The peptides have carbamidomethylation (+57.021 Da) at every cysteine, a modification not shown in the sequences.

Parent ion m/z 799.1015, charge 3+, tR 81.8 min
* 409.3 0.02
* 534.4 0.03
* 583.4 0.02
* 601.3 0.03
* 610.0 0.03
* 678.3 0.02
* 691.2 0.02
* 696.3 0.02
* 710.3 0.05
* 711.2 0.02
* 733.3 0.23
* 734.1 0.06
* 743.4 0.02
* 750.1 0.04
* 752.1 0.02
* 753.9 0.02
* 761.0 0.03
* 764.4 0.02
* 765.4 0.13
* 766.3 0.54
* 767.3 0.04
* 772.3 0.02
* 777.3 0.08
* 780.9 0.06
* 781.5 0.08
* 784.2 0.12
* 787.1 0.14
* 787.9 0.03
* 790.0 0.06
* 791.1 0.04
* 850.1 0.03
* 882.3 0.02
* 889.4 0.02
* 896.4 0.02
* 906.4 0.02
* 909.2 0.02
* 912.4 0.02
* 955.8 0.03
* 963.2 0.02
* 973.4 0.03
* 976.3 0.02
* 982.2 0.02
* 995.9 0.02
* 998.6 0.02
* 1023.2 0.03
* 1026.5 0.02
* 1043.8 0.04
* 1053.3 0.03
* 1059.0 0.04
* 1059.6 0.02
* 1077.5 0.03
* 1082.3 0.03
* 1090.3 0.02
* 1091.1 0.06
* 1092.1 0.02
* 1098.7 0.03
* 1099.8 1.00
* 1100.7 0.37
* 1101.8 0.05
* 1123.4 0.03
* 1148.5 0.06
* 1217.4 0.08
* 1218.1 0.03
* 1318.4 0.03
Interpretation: VPPGGLENVLTTPETVLTGHTEK(+6.02)
P(correct): 0.90
Other candidates: none found
Molecular formula: C99[13C]6H173N27O36
Calculated mass: 2394.2738 Da
From protein: Coronin-7 (Coro7, Q9D2V7)
Species: Mus musculus
Measured neutral mass: 2394.283 Da
Order not shown by the fragments: P3-N8, V9-L10, P13-K23
Fragment ions: 710.3 is y13²⁺, 764.4 is b8, 973.4 is y9-H2O, 976.3 is b10, 1077.5 is b11, 1099.8 is y21²⁺, 1148.5 is y22²⁺, 1217.4 is y11, 1318.4 is y12

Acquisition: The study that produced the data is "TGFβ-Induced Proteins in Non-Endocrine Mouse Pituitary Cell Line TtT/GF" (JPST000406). The sample derives from Mus musculus. Sample details: strain: TtT/GF; material: cultured cells; silac mix: vehicle (light) and SB431542 TGFβ receptor I inhibitor (heavy); fraction: fraction 5. The enzyme used for digestion was trypsin. Run on LTQ Orbitrap. Fragments were measured at unit resolution, so match them within 0.5 m/z.